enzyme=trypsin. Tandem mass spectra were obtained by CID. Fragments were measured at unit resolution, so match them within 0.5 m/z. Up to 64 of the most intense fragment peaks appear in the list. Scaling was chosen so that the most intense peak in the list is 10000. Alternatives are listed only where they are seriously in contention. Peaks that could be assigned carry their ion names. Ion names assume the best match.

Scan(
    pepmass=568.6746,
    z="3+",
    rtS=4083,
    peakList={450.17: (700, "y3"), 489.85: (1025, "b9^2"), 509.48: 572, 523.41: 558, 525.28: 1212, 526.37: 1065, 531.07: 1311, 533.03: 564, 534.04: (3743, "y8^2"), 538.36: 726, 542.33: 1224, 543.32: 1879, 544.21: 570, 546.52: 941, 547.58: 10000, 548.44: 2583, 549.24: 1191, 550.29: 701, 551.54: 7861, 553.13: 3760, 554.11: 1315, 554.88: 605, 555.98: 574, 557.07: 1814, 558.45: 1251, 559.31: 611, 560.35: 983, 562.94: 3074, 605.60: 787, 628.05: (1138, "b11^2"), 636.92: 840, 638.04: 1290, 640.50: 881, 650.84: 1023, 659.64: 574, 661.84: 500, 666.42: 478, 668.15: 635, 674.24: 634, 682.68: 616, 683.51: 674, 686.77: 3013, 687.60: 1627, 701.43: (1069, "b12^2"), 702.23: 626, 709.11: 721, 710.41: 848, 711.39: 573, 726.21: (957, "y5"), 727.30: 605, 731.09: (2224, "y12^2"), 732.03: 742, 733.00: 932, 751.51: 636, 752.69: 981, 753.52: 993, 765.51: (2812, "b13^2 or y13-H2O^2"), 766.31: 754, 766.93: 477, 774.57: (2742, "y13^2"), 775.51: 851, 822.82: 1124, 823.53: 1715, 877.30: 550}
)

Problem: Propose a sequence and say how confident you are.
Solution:
* RSPALIALRYLFQR [high, 99%]

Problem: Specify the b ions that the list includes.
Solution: b9, b11 and b12.